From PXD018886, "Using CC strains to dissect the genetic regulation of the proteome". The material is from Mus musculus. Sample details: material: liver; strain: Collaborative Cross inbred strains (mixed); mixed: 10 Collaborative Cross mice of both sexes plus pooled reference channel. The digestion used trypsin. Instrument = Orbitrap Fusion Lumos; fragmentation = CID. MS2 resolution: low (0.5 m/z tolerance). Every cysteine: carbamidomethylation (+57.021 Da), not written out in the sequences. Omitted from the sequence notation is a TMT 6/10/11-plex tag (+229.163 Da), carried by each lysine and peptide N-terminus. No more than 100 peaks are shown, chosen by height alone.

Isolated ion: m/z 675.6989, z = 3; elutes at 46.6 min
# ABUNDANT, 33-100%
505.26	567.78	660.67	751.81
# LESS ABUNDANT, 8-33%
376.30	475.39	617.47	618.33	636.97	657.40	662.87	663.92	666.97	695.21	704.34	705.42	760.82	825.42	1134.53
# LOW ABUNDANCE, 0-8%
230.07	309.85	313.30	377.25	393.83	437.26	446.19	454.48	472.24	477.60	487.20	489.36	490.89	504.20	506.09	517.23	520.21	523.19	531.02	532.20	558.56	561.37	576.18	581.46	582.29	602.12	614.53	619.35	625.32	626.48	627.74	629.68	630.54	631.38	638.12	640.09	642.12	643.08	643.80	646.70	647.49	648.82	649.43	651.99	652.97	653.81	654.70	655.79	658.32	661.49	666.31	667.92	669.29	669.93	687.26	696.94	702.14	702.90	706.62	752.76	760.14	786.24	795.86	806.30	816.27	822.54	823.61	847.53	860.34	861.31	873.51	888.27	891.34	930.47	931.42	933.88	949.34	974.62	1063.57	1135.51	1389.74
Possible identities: {"LNNAGSYNAWSIEK": "very high"}
Modifications: only the fixed ones
Formula: C85[13C]8H143N21[15N]2O27
Precursor error: +0.8 ppm
Backbone bonds with an ion: 7 of 13
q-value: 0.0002
Residues the ladder does not order: L1-Y7
Peaks accounted for: 751.81 [b12-H2O(2+)] | 505.26 [y2] | 567.78 [b9(2+)] | 660.67 [b10(2+)] | 376.30 [y1] | 705.42 [y4] | 760.82 [b12(2+)] | 695.21 [b11-H2O(2+)] | 704.34 [b11(2+)] | 1134.53 [b9] | 475.39 [b7(2+)] | 825.42 [b13(2+)] | 618.33 [y3] | 446.19 [y5(2+)] | 619.35 [y3+i] | 506.09 [y2+i] | 377.25 [y1+i] | 1135.51 [b9+i] | 1063.57 [b8] | 625.32 [b4-NH3]